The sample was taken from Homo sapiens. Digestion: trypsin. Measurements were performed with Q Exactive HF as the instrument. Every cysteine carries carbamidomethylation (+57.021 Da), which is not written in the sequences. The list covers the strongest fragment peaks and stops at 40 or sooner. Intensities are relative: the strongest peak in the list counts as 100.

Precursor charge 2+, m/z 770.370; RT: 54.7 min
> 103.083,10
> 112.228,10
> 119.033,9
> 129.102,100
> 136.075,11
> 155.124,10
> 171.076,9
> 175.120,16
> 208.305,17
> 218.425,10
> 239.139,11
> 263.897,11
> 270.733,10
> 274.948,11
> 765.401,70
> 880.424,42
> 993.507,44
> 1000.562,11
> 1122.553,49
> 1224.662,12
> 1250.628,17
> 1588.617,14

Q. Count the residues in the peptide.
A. It contains 12 residues.

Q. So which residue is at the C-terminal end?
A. Arginine [R].

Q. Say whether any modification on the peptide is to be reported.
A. No reportable modification.

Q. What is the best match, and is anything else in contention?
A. ECKELDGLWSFR 99%

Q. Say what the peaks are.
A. 175.120 = y1, 765.401 = y6, 880.424 = y7, 993.507 = y8, 1122.553 = y9, 1250.628 = y10

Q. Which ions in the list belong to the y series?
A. y1, y6, y7, y8, y9 and y10.

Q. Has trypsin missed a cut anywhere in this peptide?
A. Uncut after K3; total 1.

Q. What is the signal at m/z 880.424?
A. Peak m/z 880.424 -> y7: the last 7 residues (DGLWSFR), charge 1+.